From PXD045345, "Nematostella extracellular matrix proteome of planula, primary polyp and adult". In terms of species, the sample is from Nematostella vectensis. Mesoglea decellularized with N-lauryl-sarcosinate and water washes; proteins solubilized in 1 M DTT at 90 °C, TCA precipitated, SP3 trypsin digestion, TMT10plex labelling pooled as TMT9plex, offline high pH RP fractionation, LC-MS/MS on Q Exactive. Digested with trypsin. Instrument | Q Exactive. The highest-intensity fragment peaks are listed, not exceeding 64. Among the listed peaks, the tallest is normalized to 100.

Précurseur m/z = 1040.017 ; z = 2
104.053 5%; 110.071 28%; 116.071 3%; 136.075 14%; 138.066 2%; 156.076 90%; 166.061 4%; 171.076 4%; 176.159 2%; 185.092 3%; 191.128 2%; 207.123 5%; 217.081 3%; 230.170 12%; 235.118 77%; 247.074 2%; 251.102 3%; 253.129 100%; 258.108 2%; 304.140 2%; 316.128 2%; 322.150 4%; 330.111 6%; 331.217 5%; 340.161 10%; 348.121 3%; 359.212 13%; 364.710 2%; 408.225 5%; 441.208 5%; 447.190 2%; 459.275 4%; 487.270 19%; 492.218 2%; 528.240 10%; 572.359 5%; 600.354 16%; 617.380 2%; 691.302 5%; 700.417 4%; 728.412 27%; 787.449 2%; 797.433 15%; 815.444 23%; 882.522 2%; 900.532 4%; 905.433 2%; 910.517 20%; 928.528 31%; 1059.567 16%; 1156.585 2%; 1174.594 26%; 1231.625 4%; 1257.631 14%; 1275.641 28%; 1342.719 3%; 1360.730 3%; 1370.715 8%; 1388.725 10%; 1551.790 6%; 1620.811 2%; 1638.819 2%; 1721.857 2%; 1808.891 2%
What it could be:
* (tmt)-EQLQSLMDTLYSTSPH (confidence 0.99)
Molecular formula: C87[13C]4H144N21[15N]O31S; Matched intensity: 94%; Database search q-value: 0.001; From protein: Myosin motor domain-containing protein (NEMVEDRAFT_v1g4553, A7RUF9); Position in protein: 122-137; Taxon: Nematostella vectensis
Assignments: 156.076: y1 +H, 253.129: y2 +P, 340.161: y3 +S, 441.208: y4 +T, 528.240: y5 +S, 691.302: y6 +Y, 905.433: y8 +TL, 359.212: b1 +(tmt)-E, 487.270: b2 +Q, 600.354: b3 +L, 728.412: b4 +Q, 815.444: b5 +S, 928.528: b6 +L, 1059.567: b7 +M, 1174.594: b8 +D, 1275.641: b9 +T, 1388.725: b10 +L, 1551.790: b11 +Y, 1638.819: b12 +S, 138.066: y1-H2O, 235.118: y2-H2O, 322.150: y3-H2O, 797.433: b5-H2O, 910.517: b6-H2O, 1156.585: b8-H2O, 1257.631: b9-H2O, 1370.715: b10-H2O, 1620.811: b12-H2O, 1721.857: b13-H2O, 1808.891: b14-H2O, 331.217: a1, 459.275: a2, 572.359: a3, 700.417: a4, 787.449: a5, 900.532: a6, 1360.730: a10, 185.092: SP internal, 217.081: DT internal, 247.074: MD internal, 251.102: YS internal, 330.111: MDT-H2O internal, 348.121: MDT internal, 447.190: SLMD internal, 104.053: imm M, 110.071: imm H, 136.075: imm Y, 230.170: whole tag